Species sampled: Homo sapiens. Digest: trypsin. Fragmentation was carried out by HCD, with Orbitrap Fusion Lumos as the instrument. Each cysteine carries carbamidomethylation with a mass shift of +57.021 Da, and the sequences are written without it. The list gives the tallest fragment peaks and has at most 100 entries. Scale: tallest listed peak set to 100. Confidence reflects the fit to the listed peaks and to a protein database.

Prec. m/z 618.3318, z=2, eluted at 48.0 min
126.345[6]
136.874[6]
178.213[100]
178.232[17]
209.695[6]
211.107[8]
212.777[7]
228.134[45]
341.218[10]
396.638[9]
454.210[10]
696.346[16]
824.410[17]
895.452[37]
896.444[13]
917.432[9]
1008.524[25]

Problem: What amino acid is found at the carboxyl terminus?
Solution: It is lysine (K).

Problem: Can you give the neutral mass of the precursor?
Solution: 1234.649 Da, which is the difference m/z − 1.00728 multiplied by 2.

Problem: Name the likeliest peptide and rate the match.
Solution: LNLAQK(gg)CFK
Confidence: near certain, 98%

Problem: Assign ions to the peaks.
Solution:
454.210 → y3
696.346 → y4
824.410 → y5
895.452 → y6
1008.524 → y7
228.134 → b2
341.218 → b3
211.107 → b2-NH3

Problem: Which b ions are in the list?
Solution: b2 and b3.

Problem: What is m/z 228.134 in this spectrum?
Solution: At m/z 228.134 the ion is b2, which denotes the first 2 residues (LN), charge 1+.

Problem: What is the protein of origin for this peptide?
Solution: NEDD8 ultimate buster 1 (NUB1, Q9Y5A7), residues 307 to 315.